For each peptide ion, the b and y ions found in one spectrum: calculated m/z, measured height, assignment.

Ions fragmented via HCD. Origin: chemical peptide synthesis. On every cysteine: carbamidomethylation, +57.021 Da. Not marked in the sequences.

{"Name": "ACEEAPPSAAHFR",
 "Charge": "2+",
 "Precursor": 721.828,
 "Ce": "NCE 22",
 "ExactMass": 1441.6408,
 "Mz": [175.119, 232.075, 322.187, 361.118, 441.733, 459.246, 477.251, 490.160, 530.283, 541.773, 561.197, 601.320, 606.294, 658.250, 686.309, 688.353, 785.405, 882.458, 913.372, 953.495, 984.409, 1082.538, 1121.468, 1211.580, 1268.536],
 "ab": [2, 12, 3, 9, 21, 4, 2, 15, 4, 1, 34, 2, 7, 3, 4, 1, 8, 100, 2, 14, 2, 7, 3, 8, 2],
 "ann": ["y1", "b2", "y2", "b3", "y8^2", "y3", "y9^2", "b4", "y4", "y10^2", "b5", "y5", "y11^2", "b6", "y12^2", "y6", "y7", "y8", "b9", "y9", "b10", "y10", "b11", "y11", "b12"]}

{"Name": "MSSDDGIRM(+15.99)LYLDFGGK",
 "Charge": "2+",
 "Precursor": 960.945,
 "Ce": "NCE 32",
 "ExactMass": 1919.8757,
 "Mz": [147.113, 204.134, 219.080, 261.156, 408.224, 523.251, 536.166, 636.335, 693.366, 750.879, 799.398, 1122.492, 1285.555, 1398.639, 1513.666],
 "ab": [16, 36, 3, 62, 100, 36, 3, 15, 17, 9, 11, 3, 3, 4, 11],
 "ann": ["y1", "y2", "b2", "y3", "y4", "y5", "b5", "y6", "y12^2", "y13^2", "y7", "b10", "b11", "b12", "b13"]}

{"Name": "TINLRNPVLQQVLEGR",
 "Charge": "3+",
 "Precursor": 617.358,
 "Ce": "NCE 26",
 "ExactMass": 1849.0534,
 "Mz": [175.119, 215.139, 232.140, 287.171, 329.182, 351.201, 356.709, 361.183, 405.235, 415.230, 454.769, 471.772, 474.267, 511.311, 569.833, 573.336, 575.341, 598.367, 639.370, 688.904, 701.394, 704.905, 712.410, 761.447, 809.463, 809.967, 818.468, 829.453, 875.010, 908.531, 942.537, 1021.615, 1041.605, 1149.674, 1277.732],
 "ab": [1, 22, 13, 1, 5, 1, 7, 15, 16, 4, 17, 6, 52, 10, 4, 42, 11, 6, 14, 8, 52, 8, 28, 7, 2, 18, 100, 49, 1, 43, 64, 29, 1, 8, 1],
 "ann": ["y1", "b2", "y2", "y5^2", "b3", "y6^2", "b6^2", "y3", "b7^2", "y7^2", "b8^2", "y8^2", "y4", "b9^2", "y10^2", "y5", "b10^2", "b5", "b11^2", "b12^2", "y6", "y12^2", "b6", "y13^2", "b7", "b14^2", "y14^2", "y7", "y15^2", "b8", "y8", "b9", "y9", "b10", "b11"]}

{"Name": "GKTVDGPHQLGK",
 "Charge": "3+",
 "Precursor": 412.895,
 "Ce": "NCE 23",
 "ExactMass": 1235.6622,
 "Mz": [147.113, 186.124, 204.134, 287.171, 291.672, 317.218, 340.198, 368.709, 396.704, 426.222, 445.277, 460.733, 475.756, 501.267, 517.275, 526.280, 545.786, 736.410, 851.437],
 "ab": [5, 32, 4, 2, 2, 3, 3, 46, 4, 14, 3, 3, 15, 13, 11, 100, 6, 5, 12],
 "ann": ["y1", "b2", "y2", "b3", "y5^2", "y3", "y6^2", "y7^2", "b8^2", "y8^2", "y4", "b9^2", "y9^2", "b5", "b10^2", "y10^2", "b11^2", "y7", "y8"]}

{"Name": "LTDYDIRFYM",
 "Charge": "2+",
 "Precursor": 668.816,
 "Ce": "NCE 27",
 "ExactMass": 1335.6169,
 "Mz": [150.058, 215.139, 313.122, 330.166, 439.224, 460.190, 512.759, 594.290, 608.256, 612.274, 616.291, 729.375, 844.402, 877.441, 1007.466, 1024.510, 1122.492, 1187.573, 1223.540],
 "ab": [10, 31, 9, 13, 2, 2, 2, 2, 5, 3, 16, 32, 35, 10, 37, 15, 100, 10, 33],
 "ann": ["y1", "b2", "y2", "b3", "b7^2", "y3", "b8^2", "b9^2", "b5", "y9^2", "y4", "y5", "y6", "b7", "y7", "b8", "y8", "b9", "y9"]}

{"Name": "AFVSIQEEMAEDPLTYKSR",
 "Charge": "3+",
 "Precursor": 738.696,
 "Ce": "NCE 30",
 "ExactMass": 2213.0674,
 "Mz": [175.119, 219.113, 262.151, 318.181, 390.246, 405.213, 432.751, 490.264, 518.297, 553.309, 554.785, 590.304, 654.357, 655.824, 720.345, 767.441, 784.867, 848.896, 864.494, 905.438, 948.954, 979.521, 998.488, 1108.563, 1179.600, 1310.641, 1439.683, 1568.726],
 "ab": [4, 75, 7, 11, 10, 7, 20, 3, 1, 13, 2, 7, 18, 9, 8, 6, 13, 23, 100, 9, 31, 22, 14, 21, 24, 16, 8, 6],
 "ann": ["y1", "b2", "y2", "b3", "y3", "b4", "y7^2", "y8^2", "b5", "y4", "y9^2", "y10^2", "y5", "y11^2", "y12^2", "y6", "y13^2", "y14^2", "y7", "y15^2", "y16^2", "y8", "y17^2", "y9", "y10", "y11", "y12", "y13"]}

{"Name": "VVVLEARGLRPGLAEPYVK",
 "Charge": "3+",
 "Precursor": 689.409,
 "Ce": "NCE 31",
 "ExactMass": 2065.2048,
 "Mz": [147.113, 199.144, 246.181, 298.213, 409.245, 487.271, 506.297, 547.346, 635.340, 706.377, 716.443, 763.944, 767.477, 780.965, 828.465, 829.491, 876.483, 911.023, 960.557, 973.535],
 "ab": [45, 12, 28, 4, 2, 1, 25, 10, 2, 2, 8, 4, 10, 100, 2, 5, 4, 79, 38, 4],
 "ann": ["y1", "b2", "y2", "b3", "y3", "y9^2", "y4", "b10^2", "y5", "y6", "b14^2", "y14^2", "b7", "b15^2", "y15^2", "b16^2", "y8", "b17^2", "b18^2", "y9"]}

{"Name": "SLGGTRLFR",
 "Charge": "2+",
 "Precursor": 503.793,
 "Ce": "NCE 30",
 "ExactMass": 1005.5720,
 "Mz": [175.119, 201.123, 258.145, 296.190, 322.187, 375.224, 403.735, 435.271, 460.277, 572.315, 685.399, 806.463, 832.468],
 "ab": [100, 62, 14, 6, 8, 13, 37, 17, 14, 6, 7, 22, 54],
 "ann": ["y1", "b2", "b3", "y4^2", "y2", "y6^2", "y7^2", "y3", "y8^2", "b6", "b7", "y7", "b8"]}

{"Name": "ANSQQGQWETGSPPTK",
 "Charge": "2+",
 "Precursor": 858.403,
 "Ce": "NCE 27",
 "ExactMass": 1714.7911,
 "Mz": [147.113, 186.087, 273.119, 345.213, 401.178, 442.266, 586.320, 658.318, 687.367, 714.317, 722.347, 765.863, 816.410, 900.396, 1002.489, 1029.438, 1130.548, 1187.569, 1274.540, 1315.628],
 "ab": [3, 13, 8, 11, 10, 100, 15, 4, 22, 6, 5, 8, 23, 4, 39, 4, 8, 50, 9, 23],
 "ann": ["y1", "b2", "b3", "y3", "b4", "y4", "y6", "y12^2", "y7", "b7", "y13^2", "y14^2", "y8", "b8", "y9", "b9", "y10", "y11", "b12", "y12"]}

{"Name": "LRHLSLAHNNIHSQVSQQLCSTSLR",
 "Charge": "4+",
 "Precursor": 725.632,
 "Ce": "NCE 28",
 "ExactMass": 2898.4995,
 "Mz": [175.119, 362.176, 464.777, 476.283, 521.799, 541.294, 563.315, 574.317, 603.327, 646.013, 688.700, 723.345, 747.372, 811.437, 836.429, 860.971, 904.487, 964.488, 968.517, 1032.546, 1092.547, 1179.579],
 "ab": [15, 11, 7, 16, 8, 31, 47, 38, 13, 25, 64, 100, 26, 17, 65, 18, 18, 22, 27, 19, 12, 12],
 "ann": ["y1", "y6^2", "b8^2", "y4", "b9^2", "b14^3", "y5", "b15^3", "b16^3", "b17^3", "b18^3", "y6", "y13^2", "b14^2", "y7", "b15^2", "b16^2", "y8", "b17^2", "b18^2", "y9", "y10"]}

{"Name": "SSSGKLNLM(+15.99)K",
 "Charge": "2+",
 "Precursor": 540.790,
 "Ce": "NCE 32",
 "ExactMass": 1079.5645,
 "Mz": [147.113, 175.071, 294.148, 381.731, 394.219, 410.241, 447.220, 453.758, 467.737, 497.273, 521.275, 560.304, 634.359, 674.347, 787.431, 819.476, 934.466],
 "ab": [100, 12, 7, 2, 5, 3, 2, 20, 5, 12, 4, 3, 7, 6, 8, 5, 56],
 "ann": ["y1", "b2", "y2", "y6^2", "b8^2", "y7^2", "b5", "y8^2", "b9^2", "y9^2", "y4", "b6", "y5", "b7", "b8", "y7", "b9"]}

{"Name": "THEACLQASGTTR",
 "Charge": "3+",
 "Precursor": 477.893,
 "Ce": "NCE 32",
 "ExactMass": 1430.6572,
 "Mz": [175.119, 239.114, 300.116, 356.658, 368.156, 377.214, 420.687, 434.236, 439.194, 521.268, 592.305, 599.224, 712.308, 720.363, 840.367],
 "ab": [27, 30, 18, 16, 10, 6, 8, 41, 25, 97, 100, 71, 29, 20, 11],
 "ann": ["y1", "b2", "b5^2", "b6^2", "b3", "y3", "b7^2", "y4", "b4", "y5", "y6", "b5", "b6", "y7", "b7"]}

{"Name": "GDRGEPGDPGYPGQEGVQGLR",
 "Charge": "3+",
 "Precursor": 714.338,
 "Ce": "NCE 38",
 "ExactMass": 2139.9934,
 "Mz": [175.119, 329.157, 345.224, 386.178, 392.665, 441.191, 469.702, 473.283, 515.221, 520.778, 551.233, 572.352, 612.274, 629.373, 669.295, 758.416, 784.322, 785.332, 886.474, 938.396, 943.496, 1040.548, 1101.460, 1260.633],
 "ab": [21, 3, 13, 2, 2, 1, 3, 12, 19, 21, 3, 4, 7, 36, 5, 22, 100, 35, 9, 34, 38, 77, 10, 2],
 "ann": ["y1", "b3", "y3", "b4", "b8^2", "b9^2", "b10^2", "y4", "b5", "y10^2", "b11^2", "y5", "b6", "y6", "b7", "y7", "b8", "b16^2", "y8", "b10", "y9", "y10", "b11", "y12"]}